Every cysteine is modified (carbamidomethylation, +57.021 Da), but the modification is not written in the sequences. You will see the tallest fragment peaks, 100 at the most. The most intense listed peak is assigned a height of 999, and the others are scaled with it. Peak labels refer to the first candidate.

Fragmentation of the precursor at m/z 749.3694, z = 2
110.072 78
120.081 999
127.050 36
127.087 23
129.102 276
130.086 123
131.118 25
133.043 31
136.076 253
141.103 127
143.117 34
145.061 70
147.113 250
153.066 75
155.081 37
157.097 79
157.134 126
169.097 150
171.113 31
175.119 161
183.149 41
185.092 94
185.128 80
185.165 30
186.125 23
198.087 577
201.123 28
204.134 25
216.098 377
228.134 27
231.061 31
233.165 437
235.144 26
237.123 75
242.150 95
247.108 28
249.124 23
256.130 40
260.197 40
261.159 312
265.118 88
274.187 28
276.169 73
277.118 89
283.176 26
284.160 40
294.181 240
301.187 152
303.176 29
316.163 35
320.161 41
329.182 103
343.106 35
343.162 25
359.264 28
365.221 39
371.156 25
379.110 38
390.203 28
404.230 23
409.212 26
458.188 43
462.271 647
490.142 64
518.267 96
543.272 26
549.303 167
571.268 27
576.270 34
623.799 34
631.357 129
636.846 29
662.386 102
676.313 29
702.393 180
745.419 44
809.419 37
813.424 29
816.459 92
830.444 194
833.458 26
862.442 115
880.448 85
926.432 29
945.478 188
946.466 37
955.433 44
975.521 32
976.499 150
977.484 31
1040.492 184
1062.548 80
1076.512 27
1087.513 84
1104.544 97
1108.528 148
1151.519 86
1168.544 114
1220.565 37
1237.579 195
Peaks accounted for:
m/z 175.119: y1
m/z 303.176: y2
m/z 404.230: y3
m/z 518.267: y4
m/z 631.357: y5
m/z 702.393: y6
m/z 830.444: y7
m/z 945.478: y8
m/z 1108.528: y9
m/z 1237.579: y10
m/z 261.159: b2
m/z 390.203: b3
m/z 813.424: y7-NH3
m/z 1220.565: y10-NH3
m/z 1076.512: b9-H2O
m/z 233.165: a2
m/z 120.081: imm(F)
m/z 136.076: imm(Y)
Suggested sequence: LFEYDQALNTQR
Conf.: 99%
Other possibilities: none found
Molecular formula: C66H100N18O22
Error: -1.1 ppm
Intensity explained: 33%
Bonds covered: 10 of 11
From protein: Protein translocase subunit SecA (secA, G9FI55)
Residues: 690-701
Organism: Phaeocystis antarctica
Precursor neutral mass: 1496.724 Da
Probable second peptide in the scan: GSALQCAM[Oxidation]LSPAFK, charge 2, m/z 748.87; its peaks: b2 145.061, y1 147.113, b3 216.098, y2 294.181, b4 329.182, y3 365.221, y4 462.271, y5 549.303, y6 662.386, y7 809.419, y9 1040.492, y10 1168.544

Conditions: The biological material was derived from Phaeocystis antarctica. Proteins were proteolysed with trypsin. For these measurements the instrument was Q Exactive.